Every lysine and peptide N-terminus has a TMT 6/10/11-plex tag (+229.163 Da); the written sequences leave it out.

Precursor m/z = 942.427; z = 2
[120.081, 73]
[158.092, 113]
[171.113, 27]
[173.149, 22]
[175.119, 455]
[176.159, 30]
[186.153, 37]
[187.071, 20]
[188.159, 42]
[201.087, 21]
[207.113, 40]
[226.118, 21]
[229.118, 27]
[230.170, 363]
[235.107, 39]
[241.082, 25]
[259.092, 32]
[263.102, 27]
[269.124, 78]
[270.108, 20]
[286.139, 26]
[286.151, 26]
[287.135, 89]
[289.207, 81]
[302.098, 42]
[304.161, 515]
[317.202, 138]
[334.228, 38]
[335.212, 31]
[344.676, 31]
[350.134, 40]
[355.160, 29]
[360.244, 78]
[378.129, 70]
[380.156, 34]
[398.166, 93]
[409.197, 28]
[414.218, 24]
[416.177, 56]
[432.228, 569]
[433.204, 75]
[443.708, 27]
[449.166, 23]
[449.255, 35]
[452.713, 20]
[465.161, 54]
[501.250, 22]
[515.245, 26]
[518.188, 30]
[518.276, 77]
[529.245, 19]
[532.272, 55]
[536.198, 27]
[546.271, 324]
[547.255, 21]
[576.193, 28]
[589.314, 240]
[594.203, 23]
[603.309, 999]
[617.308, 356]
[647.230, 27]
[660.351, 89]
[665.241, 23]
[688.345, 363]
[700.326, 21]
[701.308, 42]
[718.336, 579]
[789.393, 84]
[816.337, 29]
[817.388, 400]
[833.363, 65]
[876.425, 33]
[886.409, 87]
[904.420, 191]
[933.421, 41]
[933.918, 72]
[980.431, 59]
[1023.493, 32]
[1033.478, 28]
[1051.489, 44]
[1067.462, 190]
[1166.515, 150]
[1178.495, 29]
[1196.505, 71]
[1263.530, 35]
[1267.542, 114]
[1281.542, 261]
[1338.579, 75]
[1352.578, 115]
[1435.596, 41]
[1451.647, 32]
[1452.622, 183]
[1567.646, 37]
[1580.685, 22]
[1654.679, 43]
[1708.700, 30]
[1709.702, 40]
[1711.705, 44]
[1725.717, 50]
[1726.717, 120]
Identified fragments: y1 175.119, y2 304.161, y3 433.204, y4 532.272, y5 603.309, y6 718.336, y7 833.363, y8 980.431, y9 1067.462, y10 1196.505, y11 1267.542, y12 1338.579, y13 1452.622, y14 1567.646, b1 317.202, b2 432.228, b3 546.271, b4 617.308, b5 688.345, b6 817.388, b7 904.420, b8 1051.489, b9 1166.515, b10 1281.542, b11 1352.578, b12 1451.647, b13 1580.685, y1-NH3 158.092, y2-H2O 286.151, y2-NH3 287.135, y3-NH3 416.177, y4-NH3 515.245, y6-H2O 700.326, y6-NH3 701.308, y7-NH3 816.337, y10-H2O 1178.495, y13-NH3 1435.596, b2-H2O 414.218, b3-NH3 529.245, b7-H2O 886.409, b8-H2O 1033.478, b10-H2O 1263.530, a1 289.207, a3 518.276, a4 589.314, a5 660.351, a6 789.393, a7 876.425, a8 1023.493, precursor-H2O++ 933.421, precursor-NH3++ 933.918, int AV 171.113, int DA 187.071, int AE 201.087, int SF-CO 207.113, int VE 229.118, int SF 235.107, int EE-H2O 241.082, int EE 259.092, int FD 263.102, int DAV 286.139, int DDA 302.098, int SFD 350.134, int FDD 378.129, int FDDA 449.166, int SFDD 465.161, F immonium 120.081, cleaved tag 230.170
Match: SDNAAESFDDAVEER, almost certain
Mods: only the fixed ones | Formula: C74[13C]4H119N20[15N]O33 | Matched intensity: 88% | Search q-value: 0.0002 | Protein: Chromatin assembly factor 1 p55 subunit (Caf1-55, Q24572) | Measured neutral mass: 1882.839 Da | Order not fixed by the main ion series: none

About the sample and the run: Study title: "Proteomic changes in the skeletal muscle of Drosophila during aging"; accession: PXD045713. Material from Drosophila melanogaster was analysed. The sample: run type: fraction series; strain: w1118; material: thorax (skeletal muscle), male; mixed conditions: age 1 week and 8 weeks; fraction: 10. The protease here was trypsin. The instrument in this experiment was Orbitrap Fusion; ions were fragmented by HCD.